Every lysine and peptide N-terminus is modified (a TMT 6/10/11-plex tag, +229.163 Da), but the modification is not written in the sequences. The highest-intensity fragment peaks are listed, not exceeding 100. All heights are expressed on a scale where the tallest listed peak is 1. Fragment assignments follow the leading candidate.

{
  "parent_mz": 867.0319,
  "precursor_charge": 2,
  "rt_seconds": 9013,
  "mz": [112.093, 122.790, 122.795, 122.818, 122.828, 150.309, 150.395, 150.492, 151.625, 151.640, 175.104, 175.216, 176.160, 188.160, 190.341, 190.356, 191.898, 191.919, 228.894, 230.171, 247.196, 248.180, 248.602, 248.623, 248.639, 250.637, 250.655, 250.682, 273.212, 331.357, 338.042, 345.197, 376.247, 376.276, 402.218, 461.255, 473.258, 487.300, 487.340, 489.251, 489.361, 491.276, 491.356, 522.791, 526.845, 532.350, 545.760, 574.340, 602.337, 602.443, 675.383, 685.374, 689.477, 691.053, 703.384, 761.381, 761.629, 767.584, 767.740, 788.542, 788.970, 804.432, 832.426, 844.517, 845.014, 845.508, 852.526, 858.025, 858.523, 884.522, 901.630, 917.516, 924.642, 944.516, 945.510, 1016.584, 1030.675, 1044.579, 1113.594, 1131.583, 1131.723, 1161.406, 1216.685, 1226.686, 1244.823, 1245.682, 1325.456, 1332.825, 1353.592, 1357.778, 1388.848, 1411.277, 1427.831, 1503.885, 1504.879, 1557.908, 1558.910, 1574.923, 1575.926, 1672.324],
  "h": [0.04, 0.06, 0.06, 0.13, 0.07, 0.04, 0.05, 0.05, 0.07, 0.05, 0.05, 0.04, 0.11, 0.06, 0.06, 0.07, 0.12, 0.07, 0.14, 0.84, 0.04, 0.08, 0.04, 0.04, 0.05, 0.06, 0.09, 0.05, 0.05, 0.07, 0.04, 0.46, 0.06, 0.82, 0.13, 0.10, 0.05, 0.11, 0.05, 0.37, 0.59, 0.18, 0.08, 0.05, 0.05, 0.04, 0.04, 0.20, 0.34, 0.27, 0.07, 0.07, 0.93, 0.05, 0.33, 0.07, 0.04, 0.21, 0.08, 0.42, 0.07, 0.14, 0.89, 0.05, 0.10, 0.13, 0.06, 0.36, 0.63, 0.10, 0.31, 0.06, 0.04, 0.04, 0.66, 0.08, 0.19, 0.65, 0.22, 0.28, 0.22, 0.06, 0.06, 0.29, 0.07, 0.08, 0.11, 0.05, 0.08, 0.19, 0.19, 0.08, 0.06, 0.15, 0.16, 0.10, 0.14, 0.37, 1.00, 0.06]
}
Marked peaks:
y1+ +K	376.276
y2+ +L	489.361
y3+ +I	602.443
y4+ +S	689.477
y5+ +V	788.542
y6+ +L	901.630
y7+ +E	1030.675
y8+ +T	1131.723
y11+ +GSL	1388.848
b1+ +D	345.197
b2+ +G	402.218
b3+ +S	489.251
b4+ +L	602.337
b5+ +T	703.384
b6+ +E	832.426
b7+ +L	945.510
b8+ +V	1044.579
b11+ +SIL	1357.778
b5-H2O+	685.374
b9-H2O+	1113.594
b10-H2O+	1226.686
a3+	461.255
a4+	574.340
a6+	804.432
a7+	917.516
a8+	1016.584
parent-H2O++	858.025
intact tag	230.171
parent-H2O++ 13C	858.523
Sequence: DGSLTELVSILK
Confidence: 99%
Modifications: only the fixed ones | Theoretical neutral mass: 1732.0388 Da | Precursor error: +6.0 ppm | Matched intensity: 62% | Bond coverage: 11 of 11 | Source protein: Glyceraldehyde-3-phosphate dehydrogenase (gap, A0A0E3CRJ7) | Residues: 243-254 | Protein's organism: Lacticaseibacillus rhamnosus | Specificity: one end was not made by the enzyme

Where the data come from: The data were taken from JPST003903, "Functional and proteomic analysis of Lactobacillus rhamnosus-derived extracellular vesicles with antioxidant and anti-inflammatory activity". This one is from Lacticaseibacillus rhamnosus. Conditions of this sample: strain: BS-Pro-8 (KCTC 15876BP); material: bacterial vesicles (extracellular vesicles and cell-derived vesicles, pooled); method: TMT 6-plex, nano-LC C18, Orbitrap Exploris 480; tmt channels: extracellular vesicles and cell-derived vesicles. The digesting enzyme was trypsin. Fragmentation | HCD.